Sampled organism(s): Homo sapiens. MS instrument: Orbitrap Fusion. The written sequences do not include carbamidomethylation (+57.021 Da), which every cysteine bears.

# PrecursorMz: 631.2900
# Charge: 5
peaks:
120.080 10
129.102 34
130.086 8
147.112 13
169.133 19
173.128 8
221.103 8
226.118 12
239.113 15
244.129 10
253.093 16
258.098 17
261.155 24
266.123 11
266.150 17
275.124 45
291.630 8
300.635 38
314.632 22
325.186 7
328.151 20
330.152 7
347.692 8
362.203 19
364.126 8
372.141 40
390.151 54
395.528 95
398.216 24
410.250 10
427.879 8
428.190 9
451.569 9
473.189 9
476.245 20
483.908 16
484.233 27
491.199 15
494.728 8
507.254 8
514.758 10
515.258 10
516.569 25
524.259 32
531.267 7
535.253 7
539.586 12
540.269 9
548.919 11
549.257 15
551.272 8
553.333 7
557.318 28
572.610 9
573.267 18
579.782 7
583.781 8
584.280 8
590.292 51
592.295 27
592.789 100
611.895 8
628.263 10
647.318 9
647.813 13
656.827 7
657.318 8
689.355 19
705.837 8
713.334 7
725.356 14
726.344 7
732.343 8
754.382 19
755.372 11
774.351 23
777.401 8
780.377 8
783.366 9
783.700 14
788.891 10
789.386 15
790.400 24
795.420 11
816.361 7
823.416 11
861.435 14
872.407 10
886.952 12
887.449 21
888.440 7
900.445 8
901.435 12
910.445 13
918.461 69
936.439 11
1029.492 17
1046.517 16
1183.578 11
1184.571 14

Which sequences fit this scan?
HHDTHFGRLT[+79.9663]PVS[+79.9663]PVQHQGATVNNTNK
Match probability: 99%

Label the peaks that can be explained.
120.080  F immonium
129.102  y1-H2O
130.086  y1-NH3
147.112  y1
221.103  int. TH-H2O
239.113  int. TH
244.129  y2-NH3
253.093  int. HD
261.155  y2
266.123  int. QH
275.124  b2
314.632  b5(2+)
325.186  int. PVQ
330.152  b8(3+)
362.203  y3
364.126  int. PVS[+79.9663]
372.141  b3-H2O
390.151  b3
428.190  b10(3+)
473.189  b4-H2O
476.245  y4
491.199  b4
494.728  b8(2+)
514.758  y10-H2O(2+)
515.258  y10-NH3(2+)
551.272  b9(2+)
573.267  y5-NH3
583.781  y11-NH3(2+)
584.280  y11-NH3(2+) 13C
590.292  y5
592.295  y11(2+)
592.789  b10-H3PO4(2+)
628.263  b5
647.318  y12-H2O(2+)
647.813  y12-NH3(2+)
689.355  y6
754.382  y14(2+)
788.891  y15-H3PO4(2+)
789.386  y15-H3PO4(2+) 13C
790.400  y7
861.435  y8
872.407  b15-H3PO4(2+)
886.952  y17-H3PO4(2+)
887.449  y17-H3PO4(2+) 13C
900.445  y9-H2O
901.435  y9-NH3
918.461  y9
936.439  b16-H3PO4(2+)
1029.492  y10-NH3
1046.517  y10
1183.578  y11
1184.571  b10-H3PO4